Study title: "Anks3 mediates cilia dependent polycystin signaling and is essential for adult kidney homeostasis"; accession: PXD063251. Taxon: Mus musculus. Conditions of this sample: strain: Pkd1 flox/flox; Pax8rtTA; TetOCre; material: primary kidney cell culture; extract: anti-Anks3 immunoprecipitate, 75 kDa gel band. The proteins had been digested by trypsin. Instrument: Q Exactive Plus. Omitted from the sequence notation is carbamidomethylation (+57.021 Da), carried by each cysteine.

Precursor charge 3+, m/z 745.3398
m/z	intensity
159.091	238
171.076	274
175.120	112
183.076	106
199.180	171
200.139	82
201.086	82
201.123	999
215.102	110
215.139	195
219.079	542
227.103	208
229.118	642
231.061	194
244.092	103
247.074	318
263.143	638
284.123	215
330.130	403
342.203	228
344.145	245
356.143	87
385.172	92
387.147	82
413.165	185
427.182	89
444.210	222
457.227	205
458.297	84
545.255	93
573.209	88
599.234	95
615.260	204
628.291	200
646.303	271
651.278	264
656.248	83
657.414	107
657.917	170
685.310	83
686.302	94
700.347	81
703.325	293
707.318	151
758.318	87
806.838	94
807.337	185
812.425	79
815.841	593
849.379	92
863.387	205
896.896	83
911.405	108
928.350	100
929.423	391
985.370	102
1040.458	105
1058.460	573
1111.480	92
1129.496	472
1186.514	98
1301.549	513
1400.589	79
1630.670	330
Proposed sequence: AKEDTTGPEEAGDVDDLLDMI - 0.99
Mods: none
Molecular formula: C92H148N22O40S
Calculated mass: 2232.9944 Da
Precursor mass error: +1.4 ppm
Matched intensity: 82%
Cleavages seen: 13 of 20
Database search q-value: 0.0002
Protein's organism: Mus musculus
Residues the ladder does not order: A1-K2, E3-D4, P8-E9, V14-D15, L17-D19, M20-I21
Fragment assignments: 201.123 int(DL-CO) | 229.118 int(DL) | 263.143 y2+ | 815.841 b16++ | 1058.460 b10+ | 219.079 int(DM-CO) | 1301.549 b13+ | 1129.496 b11+ | 330.130 int(EEA) | 929.423 b9+ | 1630.670 b16+ | 247.074 int(DM) | 703.325 b7+ | 646.303 b6+ | 651.278 b13++ | 344.145 int(DDL) | 342.203 int(DLL) | 444.210 b4+ | 284.123 int(GPE) | 227.103 int(PE) | 863.387 b17-H2O++ | 457.227 int(DDLL) | 628.291 b6-H2O+ | 231.061 int(DD) | 807.337 b16-NH3++ | 413.165 int(GPEE) | 215.102 int(DV) | 911.405 b9-H2O+ | 183.076 int(EA-H2O) | 1040.458 b10-H2O+ | 244.092 int(AGD) | 1186.514 b12+ | 599.234 int(PEEAGD) | 686.302 b7-NH3+ | 806.838 b16-H2O++ | 545.255 b5+ | 1111.480 b11-H2O+ | 385.172 int(TGPE) | 427.182 b4-NH3+ | 758.318 b15++ | 356.143 int(PEE) | 685.310 b7-H2O+ | 201.086 int(EA) | 200.139 b2+ | 387.147 int(EEAG)